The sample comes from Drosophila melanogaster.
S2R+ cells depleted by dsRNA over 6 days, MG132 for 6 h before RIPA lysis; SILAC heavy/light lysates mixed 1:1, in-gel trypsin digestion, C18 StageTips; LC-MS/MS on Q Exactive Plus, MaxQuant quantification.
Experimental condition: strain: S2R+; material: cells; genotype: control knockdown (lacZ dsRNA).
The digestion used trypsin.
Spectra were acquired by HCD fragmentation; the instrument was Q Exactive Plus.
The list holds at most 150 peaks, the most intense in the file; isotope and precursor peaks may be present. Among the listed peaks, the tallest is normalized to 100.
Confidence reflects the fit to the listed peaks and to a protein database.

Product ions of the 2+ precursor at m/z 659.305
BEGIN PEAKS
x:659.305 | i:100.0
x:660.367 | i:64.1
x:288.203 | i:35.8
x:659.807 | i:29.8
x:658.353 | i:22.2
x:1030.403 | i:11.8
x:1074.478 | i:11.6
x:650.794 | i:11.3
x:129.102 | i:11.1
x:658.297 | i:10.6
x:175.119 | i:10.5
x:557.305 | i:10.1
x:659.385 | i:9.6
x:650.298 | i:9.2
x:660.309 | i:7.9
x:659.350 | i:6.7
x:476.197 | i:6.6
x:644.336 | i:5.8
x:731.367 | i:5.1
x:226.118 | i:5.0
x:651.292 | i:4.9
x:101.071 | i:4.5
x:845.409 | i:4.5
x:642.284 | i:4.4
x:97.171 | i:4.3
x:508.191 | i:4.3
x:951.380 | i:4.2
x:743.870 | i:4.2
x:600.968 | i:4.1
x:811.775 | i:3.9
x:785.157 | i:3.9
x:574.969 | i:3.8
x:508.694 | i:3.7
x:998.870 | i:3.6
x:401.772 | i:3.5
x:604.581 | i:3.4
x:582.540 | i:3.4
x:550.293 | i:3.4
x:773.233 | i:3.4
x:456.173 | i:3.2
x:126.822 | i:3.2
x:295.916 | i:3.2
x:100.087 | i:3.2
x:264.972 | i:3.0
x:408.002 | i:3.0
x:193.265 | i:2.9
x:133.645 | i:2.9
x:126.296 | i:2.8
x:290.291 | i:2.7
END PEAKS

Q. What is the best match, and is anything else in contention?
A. {"DKDNNSSPGDLR": "confident"}

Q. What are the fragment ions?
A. 175.119 is y1, 288.203 is y2, 557.305 is y5, 644.336 is y6, 731.367 is y7, 845.409 is y8, 1074.478 is y10, 1030.403 is b10, 226.118 is b2-H2O, 456.173 is b4-NH3, 650.298 is parent-H2O++, 650.794 is parent-NH3++, 659.305 is parent++, 651.292 is parent-NH3++ M+1, 659.807 is parent++ M+1, 660.309 is parent++ M+2

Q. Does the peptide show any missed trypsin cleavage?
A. No cut occurred after K2, so the count is 1.

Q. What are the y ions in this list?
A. y1, y2, y5, y6, y7, y8 and y10.

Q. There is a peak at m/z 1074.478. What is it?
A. The ion observed at m/z 1074.478 is y10. It represents the last 10 residues (DNNSSPGDLR), charge 1+.